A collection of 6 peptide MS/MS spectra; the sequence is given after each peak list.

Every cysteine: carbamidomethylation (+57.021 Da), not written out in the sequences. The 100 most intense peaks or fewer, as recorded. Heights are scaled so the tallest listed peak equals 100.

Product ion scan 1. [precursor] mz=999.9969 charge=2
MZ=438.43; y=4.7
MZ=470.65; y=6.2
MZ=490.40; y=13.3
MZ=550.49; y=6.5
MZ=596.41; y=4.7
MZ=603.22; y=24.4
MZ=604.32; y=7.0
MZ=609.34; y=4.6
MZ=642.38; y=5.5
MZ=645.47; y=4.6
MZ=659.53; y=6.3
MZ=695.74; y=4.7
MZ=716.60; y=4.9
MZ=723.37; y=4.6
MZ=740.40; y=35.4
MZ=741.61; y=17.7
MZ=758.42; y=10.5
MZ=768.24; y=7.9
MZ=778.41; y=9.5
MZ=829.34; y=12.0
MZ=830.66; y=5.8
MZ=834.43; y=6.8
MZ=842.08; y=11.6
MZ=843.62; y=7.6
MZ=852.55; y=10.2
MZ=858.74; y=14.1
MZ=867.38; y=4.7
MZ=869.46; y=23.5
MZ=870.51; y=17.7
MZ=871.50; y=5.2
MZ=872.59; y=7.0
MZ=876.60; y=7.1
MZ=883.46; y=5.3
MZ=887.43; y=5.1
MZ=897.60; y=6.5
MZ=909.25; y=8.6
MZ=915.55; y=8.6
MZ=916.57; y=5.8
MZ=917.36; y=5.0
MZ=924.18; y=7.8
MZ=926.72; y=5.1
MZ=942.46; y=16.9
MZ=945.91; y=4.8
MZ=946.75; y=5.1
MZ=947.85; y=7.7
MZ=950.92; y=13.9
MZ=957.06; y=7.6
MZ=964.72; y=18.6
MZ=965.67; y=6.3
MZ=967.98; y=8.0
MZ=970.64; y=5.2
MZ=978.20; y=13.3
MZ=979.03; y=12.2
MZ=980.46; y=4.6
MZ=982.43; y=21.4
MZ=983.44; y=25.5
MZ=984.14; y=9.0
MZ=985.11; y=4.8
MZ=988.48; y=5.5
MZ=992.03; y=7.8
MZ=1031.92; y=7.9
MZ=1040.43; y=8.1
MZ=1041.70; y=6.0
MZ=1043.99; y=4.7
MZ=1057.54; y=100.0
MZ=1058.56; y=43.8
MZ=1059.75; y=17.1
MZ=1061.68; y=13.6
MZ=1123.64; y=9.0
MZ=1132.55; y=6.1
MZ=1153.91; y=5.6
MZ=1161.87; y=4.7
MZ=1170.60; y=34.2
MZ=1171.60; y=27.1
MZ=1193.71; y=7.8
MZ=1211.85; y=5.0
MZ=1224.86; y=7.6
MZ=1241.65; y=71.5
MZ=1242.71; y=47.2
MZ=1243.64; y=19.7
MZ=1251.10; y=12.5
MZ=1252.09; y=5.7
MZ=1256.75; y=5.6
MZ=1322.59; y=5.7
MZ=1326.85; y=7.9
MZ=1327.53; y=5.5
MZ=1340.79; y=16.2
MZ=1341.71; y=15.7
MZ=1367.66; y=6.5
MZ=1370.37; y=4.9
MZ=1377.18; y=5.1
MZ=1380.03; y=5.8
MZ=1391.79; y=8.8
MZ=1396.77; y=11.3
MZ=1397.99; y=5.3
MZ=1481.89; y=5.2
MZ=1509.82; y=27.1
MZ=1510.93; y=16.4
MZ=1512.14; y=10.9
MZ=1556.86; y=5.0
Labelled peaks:
mz,ion
490.40,y4
603.22,y5 +L
740.40,y6 +H
869.46,y7 +E
1057.54,y9 +GM
1170.60,y10 +L
1241.65,y11 +A
1340.79,y12 +V
778.41,y14^2 +SQ
758.42,b7
829.34,b8 +A
942.46,b9 +L
1396.77,b13
1509.82,b14 +L
723.37,y6-17
983.44,y8-17
1040.43,y9-17
642.38,b6-17
982.43,y8-18 or b10-17
604.32,y5 isotope
1058.56,y9 isotope
1171.60,y10 isotope
1242.71,y11 isotope
1341.71,y12 isotope
1510.93,b14 isotope
Candidate sequences:
1. VALCSQVALGMEHLSNNR (prob. 99%)
Calculated monoisotopic mass: 1997.9775 Da
Stretches of unproven order: V1-C4, S5-Q6, G10-M11, S15-R18

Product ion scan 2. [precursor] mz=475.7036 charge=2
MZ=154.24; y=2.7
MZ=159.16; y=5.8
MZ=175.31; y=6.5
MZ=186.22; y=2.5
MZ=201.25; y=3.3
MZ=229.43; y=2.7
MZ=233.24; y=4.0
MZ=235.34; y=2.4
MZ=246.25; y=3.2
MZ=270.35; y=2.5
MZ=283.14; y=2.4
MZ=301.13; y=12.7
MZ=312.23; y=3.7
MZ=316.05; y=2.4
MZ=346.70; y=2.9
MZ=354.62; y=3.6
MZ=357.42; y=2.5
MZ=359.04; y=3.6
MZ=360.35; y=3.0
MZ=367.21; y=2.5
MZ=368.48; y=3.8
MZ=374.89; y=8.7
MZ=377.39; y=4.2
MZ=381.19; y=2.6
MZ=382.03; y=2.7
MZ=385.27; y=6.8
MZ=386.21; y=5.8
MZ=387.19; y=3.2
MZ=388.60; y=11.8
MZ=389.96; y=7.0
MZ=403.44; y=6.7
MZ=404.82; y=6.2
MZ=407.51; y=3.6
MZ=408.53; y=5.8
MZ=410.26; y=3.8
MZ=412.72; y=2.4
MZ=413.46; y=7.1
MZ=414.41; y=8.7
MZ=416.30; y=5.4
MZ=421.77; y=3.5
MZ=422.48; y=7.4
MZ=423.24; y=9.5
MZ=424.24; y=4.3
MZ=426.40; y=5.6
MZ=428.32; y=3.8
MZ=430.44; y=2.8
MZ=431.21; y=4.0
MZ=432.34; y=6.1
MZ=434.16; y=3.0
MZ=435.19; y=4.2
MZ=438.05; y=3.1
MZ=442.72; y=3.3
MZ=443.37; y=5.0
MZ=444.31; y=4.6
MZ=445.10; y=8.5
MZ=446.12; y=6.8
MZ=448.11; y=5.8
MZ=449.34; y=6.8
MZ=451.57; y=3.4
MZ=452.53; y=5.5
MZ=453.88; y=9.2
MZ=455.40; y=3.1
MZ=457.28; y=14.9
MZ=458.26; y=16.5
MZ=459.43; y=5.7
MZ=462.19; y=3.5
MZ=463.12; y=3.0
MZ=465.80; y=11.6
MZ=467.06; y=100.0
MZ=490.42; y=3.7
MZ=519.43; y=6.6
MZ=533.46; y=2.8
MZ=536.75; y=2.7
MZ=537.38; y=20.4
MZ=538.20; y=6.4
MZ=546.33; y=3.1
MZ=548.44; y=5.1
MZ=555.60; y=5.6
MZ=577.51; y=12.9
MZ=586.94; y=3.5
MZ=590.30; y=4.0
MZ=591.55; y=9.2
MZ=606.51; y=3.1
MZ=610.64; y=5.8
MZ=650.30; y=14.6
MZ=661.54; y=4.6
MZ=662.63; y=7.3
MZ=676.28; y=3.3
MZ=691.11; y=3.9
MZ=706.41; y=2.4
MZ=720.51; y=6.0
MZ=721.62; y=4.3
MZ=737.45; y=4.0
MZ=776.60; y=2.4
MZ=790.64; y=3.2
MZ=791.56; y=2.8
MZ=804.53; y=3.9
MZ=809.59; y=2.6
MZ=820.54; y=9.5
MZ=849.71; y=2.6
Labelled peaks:
mz,ion
175.31,y1 +R
377.39,y3 +SD
537.38,y4 +C
650.30,y5 +I
301.13,b3 +DGQ
414.41,b4 +I
283.14,b3-18
467.06,p-18^2
538.20,y4 isotope
Candidate sequences:
1. DGQICSDR (prob. 98%)
Calculated monoisotopic mass: 949.3923 Da
Stretches of unproven order: D1-Q3, S6-D7

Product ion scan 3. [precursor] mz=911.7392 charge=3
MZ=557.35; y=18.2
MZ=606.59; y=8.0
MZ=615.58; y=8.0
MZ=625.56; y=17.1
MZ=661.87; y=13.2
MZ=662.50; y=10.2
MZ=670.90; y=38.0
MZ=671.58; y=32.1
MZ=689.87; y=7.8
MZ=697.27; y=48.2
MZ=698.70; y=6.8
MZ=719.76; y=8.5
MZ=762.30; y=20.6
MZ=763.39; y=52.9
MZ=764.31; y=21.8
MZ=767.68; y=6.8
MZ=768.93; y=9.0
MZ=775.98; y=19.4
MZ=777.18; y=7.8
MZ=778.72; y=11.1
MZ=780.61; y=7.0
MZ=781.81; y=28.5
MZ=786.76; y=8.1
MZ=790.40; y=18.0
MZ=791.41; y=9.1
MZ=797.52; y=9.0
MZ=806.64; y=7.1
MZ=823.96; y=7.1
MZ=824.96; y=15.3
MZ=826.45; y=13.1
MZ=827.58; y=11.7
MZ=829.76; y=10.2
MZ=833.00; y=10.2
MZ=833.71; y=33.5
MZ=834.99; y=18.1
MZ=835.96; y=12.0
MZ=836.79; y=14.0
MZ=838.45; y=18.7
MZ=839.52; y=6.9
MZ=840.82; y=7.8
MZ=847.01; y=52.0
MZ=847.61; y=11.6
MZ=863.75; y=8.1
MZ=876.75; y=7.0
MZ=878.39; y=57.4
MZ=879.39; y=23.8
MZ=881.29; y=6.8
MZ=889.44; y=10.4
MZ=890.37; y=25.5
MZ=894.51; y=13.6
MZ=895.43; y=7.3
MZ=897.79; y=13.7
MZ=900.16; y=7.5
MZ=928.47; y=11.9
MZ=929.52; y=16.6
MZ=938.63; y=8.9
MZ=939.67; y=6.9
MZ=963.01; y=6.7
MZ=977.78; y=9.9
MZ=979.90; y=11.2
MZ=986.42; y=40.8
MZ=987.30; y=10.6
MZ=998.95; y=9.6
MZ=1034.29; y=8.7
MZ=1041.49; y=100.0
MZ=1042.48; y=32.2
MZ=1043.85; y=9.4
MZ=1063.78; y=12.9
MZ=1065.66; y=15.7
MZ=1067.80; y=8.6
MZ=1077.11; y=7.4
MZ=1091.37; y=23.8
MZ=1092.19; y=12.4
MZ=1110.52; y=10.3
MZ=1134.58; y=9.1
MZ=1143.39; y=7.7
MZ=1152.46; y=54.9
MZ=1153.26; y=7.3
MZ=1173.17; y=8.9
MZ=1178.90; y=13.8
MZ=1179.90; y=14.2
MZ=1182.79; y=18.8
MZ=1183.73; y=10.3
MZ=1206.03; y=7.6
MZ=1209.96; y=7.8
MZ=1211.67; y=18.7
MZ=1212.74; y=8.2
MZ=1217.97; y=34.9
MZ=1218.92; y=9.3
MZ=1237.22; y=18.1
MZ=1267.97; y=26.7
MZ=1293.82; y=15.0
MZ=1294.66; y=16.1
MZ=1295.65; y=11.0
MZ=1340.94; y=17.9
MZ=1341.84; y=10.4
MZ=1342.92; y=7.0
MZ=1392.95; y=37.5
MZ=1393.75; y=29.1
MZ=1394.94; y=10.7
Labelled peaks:
mz,ion
763.39,y6
878.39,y7 +D
1041.49,y8 +Y
1211.67,y10 +GL
606.59,y10^2
778.72,y13^2 +DND
834.99,y14^2 +L
1152.46,y20^2
1217.97,y21^2 +M
1065.66,b10
1293.82,b12 +LD
790.40,b15^2 +NDG
847.01,b16^2 +L
928.47,b17^2 +Y
986.42,b18^2 +D
764.31,y6 isotope
879.39,y7 isotope
1042.48,y8 isotope
1212.74,y10 isotope
Candidate sequences:
1. SLVMPSEHAILDNDGLYDPECDDK (prob. 99%)
Calculated monoisotopic mass: 2732.1946 Da
Stretches of unproven order: S1-V3, P5-I10, N13-D14, P19-K24

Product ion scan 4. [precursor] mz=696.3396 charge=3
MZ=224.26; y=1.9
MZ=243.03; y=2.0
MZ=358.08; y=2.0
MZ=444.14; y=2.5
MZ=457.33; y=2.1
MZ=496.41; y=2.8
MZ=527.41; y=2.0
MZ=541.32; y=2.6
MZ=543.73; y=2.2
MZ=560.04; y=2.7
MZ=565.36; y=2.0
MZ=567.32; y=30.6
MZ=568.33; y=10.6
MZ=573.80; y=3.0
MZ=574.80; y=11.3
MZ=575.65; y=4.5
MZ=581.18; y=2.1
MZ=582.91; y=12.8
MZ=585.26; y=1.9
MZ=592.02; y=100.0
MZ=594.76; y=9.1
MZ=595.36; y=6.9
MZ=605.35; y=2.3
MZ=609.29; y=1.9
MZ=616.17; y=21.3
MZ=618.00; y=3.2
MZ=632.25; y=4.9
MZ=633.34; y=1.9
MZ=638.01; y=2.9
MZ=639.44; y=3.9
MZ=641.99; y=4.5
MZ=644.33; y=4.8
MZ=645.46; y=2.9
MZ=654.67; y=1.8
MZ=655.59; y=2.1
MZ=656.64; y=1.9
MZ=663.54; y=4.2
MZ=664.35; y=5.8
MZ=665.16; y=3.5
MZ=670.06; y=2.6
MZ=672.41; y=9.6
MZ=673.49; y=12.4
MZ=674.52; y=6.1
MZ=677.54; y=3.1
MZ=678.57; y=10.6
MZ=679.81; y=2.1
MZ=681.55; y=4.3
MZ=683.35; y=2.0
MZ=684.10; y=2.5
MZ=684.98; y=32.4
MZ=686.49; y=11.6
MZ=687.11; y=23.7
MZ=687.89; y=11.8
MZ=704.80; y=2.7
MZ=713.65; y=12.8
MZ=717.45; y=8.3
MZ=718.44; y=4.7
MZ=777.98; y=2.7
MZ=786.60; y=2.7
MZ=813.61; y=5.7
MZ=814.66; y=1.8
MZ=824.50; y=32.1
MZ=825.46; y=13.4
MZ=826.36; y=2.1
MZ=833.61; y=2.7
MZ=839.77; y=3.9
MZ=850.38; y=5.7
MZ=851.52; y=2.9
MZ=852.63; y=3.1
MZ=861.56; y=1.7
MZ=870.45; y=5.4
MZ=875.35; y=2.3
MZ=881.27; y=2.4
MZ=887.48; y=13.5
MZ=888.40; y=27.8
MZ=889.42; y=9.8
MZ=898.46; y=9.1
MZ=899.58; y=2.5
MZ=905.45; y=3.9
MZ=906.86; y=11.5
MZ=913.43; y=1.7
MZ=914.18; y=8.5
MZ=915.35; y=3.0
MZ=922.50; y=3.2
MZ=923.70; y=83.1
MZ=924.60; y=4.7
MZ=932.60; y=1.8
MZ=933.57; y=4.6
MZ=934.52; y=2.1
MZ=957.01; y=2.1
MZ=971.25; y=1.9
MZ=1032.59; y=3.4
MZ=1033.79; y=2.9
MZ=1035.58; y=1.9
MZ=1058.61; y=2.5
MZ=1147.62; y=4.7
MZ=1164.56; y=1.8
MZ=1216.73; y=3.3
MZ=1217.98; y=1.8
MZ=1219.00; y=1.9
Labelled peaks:
mz,ion
870.45,y7
592.02,y10^2 +PSK
713.65,y12^2 +QD
923.70,y16^2
616.17,y16^3
905.45,b8
922.50,b16^2
582.91,y10-18^2
644.33,b6-18
887.48,b8-18
888.40,b8-17
889.42,b8-17 isotope
Candidate sequences:
1. QLPAHDQDPSKCHELSPK (prob. 99%)
Calculated monoisotopic mass: 2085.9902 Da
Stretches of unproven order: Q1-L2, P3-D6, Q7-D8, P9-K11, C12-S16, P17-K18

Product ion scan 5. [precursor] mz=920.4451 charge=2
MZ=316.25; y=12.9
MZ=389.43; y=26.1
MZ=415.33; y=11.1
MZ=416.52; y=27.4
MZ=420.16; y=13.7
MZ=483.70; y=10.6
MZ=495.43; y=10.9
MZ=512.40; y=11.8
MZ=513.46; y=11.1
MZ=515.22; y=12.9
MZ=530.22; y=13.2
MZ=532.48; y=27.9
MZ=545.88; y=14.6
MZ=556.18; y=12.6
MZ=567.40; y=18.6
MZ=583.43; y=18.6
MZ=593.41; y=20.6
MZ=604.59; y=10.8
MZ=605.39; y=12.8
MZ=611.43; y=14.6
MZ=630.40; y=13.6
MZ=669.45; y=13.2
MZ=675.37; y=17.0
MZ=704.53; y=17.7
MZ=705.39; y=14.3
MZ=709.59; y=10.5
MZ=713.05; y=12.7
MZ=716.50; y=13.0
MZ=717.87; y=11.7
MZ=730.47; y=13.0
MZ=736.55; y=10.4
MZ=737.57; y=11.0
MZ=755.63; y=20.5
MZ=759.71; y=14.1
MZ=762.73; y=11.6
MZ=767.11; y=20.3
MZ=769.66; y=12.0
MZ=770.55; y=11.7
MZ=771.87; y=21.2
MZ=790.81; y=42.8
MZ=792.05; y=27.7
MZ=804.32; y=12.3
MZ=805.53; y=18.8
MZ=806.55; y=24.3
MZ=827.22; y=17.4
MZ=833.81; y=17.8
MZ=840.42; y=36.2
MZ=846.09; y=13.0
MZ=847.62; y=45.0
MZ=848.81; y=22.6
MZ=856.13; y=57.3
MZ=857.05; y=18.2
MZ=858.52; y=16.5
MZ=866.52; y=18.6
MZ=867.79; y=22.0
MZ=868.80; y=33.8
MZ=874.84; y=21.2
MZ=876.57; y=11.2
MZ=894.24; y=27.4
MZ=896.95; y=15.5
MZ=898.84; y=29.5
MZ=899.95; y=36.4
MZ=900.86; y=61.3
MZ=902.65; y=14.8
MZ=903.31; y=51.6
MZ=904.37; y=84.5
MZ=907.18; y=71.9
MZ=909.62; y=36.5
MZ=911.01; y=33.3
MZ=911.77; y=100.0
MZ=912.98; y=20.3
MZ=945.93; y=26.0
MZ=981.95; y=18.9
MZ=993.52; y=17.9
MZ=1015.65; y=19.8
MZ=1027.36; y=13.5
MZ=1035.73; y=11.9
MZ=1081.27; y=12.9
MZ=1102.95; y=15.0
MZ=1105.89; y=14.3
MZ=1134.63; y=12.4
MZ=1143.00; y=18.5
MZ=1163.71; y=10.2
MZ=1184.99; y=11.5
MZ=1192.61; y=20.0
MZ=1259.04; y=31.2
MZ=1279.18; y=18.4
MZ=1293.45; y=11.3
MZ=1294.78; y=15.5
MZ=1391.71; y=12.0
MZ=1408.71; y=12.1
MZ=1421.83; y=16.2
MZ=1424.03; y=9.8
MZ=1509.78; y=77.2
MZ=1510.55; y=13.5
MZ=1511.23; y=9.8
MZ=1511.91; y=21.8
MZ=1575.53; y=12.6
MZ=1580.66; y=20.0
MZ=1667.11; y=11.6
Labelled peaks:
mz,ion
420.16,y3 +WSK
805.53,y7
993.52,y9 +ST
1509.78,y14
755.63,y14^2
1580.66,y15 +A
790.81,y15^2
515.22,b5
911.77,p-18^2
Candidate sequences:
1. KMAPSTCASTGSLQWSK (prob. 95%)
Calculated monoisotopic mass: 1838.8655 Da
Stretches of unproven order: K1-M2, P4-S5, T6-A8, S9-T10, G11-Q14, W15-K17

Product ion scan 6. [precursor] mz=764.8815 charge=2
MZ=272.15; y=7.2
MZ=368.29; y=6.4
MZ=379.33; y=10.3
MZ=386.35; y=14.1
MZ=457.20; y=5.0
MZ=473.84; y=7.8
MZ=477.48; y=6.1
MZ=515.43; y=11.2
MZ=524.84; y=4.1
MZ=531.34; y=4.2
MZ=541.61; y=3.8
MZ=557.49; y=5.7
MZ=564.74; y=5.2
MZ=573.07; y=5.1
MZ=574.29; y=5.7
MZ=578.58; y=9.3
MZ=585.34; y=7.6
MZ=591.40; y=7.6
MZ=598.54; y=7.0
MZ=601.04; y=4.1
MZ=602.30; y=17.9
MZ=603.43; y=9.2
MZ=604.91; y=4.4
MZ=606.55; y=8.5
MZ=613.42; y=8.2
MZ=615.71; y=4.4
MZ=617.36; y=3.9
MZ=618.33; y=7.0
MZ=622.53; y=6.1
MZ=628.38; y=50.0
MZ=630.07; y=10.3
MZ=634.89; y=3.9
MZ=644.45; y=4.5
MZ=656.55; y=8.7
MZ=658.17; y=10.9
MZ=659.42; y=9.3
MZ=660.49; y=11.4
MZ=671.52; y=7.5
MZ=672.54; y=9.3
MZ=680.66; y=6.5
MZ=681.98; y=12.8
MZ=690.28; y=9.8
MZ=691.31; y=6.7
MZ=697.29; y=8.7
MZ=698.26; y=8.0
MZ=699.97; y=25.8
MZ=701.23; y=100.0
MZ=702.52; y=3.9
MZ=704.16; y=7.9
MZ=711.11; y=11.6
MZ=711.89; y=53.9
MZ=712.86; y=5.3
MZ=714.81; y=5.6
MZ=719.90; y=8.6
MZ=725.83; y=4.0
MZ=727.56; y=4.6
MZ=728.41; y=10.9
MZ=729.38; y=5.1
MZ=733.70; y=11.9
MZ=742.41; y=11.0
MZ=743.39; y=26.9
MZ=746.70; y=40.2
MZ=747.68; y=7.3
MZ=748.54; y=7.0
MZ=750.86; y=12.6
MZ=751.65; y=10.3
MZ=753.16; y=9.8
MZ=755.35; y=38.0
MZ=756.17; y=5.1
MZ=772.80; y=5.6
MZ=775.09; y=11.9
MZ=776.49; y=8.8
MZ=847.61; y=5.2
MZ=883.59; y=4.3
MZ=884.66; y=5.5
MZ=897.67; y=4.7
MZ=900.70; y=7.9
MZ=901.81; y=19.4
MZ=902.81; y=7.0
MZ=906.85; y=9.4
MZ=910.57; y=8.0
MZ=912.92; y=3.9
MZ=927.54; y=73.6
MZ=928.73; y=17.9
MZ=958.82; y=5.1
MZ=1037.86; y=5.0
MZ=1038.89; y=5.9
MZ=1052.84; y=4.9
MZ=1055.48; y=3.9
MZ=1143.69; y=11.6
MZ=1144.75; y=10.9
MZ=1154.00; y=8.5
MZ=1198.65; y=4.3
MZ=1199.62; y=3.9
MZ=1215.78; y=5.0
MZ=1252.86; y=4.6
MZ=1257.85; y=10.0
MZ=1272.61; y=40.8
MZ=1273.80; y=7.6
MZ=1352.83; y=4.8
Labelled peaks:
mz,ion
272.15,y2 +PR
386.35,y3 +N
515.43,y4 +E
628.38,y5 +I
743.39,y6 +D
927.54,y8 +PS
1055.48,y9 +Q
1272.61,y11 +GC
701.23,y12^2 +K
602.30,b5
1143.69,b10
1257.85,b11 +N
368.29,y3-18
910.57,y8-17
1198.65,y10-17
457.20,b4-17
585.34,b5-17
883.59,b8-18
574.29,a5
603.43,b5 isotope
928.73,y8 isotope
1199.62,y10-17 isotope
1273.80,y11 isotope
Candidate sequences:
1. KKGCQPSDIENPR (prob. 99%)
Calculated monoisotopic mass: 1527.7464 Da
Stretches of unproven order: G3-C4, P6-S7, P12-R13

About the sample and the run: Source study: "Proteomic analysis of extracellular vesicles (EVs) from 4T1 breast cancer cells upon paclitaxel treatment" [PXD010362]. The sample was prepared from Mus musculus. The study asks how chemotherapy changes the protein cargo of extracellular vesicles released by mouse 4T1 breast cancer cells. Cells were treated for 72 h with paclitaxel or its vehicle, cremophor, and EVs were isolated by ultracentrifugation for proteomics. Two acquisition batches each hold paired paclitaxel and vehicle samples. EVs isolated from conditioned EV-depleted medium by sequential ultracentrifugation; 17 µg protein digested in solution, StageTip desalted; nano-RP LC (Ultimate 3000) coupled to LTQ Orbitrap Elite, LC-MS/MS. The instrument in this experiment was LTQ Orbitrap Elite. Fragment tolerance: 0.5 m/z.